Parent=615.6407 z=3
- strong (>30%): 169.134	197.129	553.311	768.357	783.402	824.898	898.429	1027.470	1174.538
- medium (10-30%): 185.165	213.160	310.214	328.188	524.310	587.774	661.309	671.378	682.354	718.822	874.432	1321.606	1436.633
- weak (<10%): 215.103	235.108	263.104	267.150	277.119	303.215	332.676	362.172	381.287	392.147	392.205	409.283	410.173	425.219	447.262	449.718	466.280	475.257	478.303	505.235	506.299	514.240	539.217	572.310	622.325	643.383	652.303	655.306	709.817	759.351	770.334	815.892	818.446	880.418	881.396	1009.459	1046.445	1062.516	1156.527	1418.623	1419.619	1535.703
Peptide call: PVLVDFFEDTESYRK
Probability: 99%
Alternatives: n/a
Mods: none; Molecular formula: C85H125N19O27; Mass error: +0.6 ppm; Share of listed intensity explained: 96%; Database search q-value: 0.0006; Precursor neutral mass: 1843.900 Da; Peptide ends: one end was not made by the enzyme
Annotated peaks:
169.13: a2+
185.17: internal VL-CO
197.13: b2+
213.16: internal VL
215.10: internal VD
235.11: internal DF-CO
263.10: internal DF
277.12: internal FE
303.22: y2+
310.21: b3+
328.19: internal LVD
332.68: y5-H2O++
362.17: internal VDF
381.29: a4+
392.15: internal FED
392.21: y6++
409.28: b4+
410.17: internal DFF
449.72: y7++
466.28: y3+
475.26: internal LVDF
505.24: y8-H2O++
506.30: b5-H2O+
514.24: y8++
524.31: b5+
539.22: internal DFFE
553.31: y4+
587.77: y9++
643.38: a6+
652.30: y10-H2O++
661.31: y10++
671.38: b6+
682.35: y5+
709.82: y11-H2O++
718.82: y11++
759.35: y12-H2O++
768.36: y12++
783.40: y6+
815.89: y13-H2O++
818.45: b7+
824.90: y13++
874.43: y14++
880.42: y7-H2O+
881.40: y7-NH3+
898.43: y7+
1009.46: y8-H2O+
1027.47: y8+
1062.52: b9+
1156.53: y9-H2O+
1174.54: y9+
1321.61: y10+
1418.62: y11-H2O+
1419.62: y11-NH3+
1436.63: y11+
1535.70: y12+

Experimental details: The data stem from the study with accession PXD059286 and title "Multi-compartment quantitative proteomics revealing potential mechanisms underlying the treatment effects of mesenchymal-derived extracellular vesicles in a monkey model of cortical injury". Sampled organism(s): Macaca mulatta. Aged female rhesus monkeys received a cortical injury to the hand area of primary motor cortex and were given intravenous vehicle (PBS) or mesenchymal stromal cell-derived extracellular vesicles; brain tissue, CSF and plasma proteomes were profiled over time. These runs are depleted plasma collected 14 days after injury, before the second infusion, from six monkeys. Recorded for this sample: material: depleted plasma; health: cortical injury of primary motor cortex; time: 14 days after injury (before second infusion). The proteins were cleaved with trypsin. MS instrument: Orbitrap Fusion Lumos | fragmentation: HCD.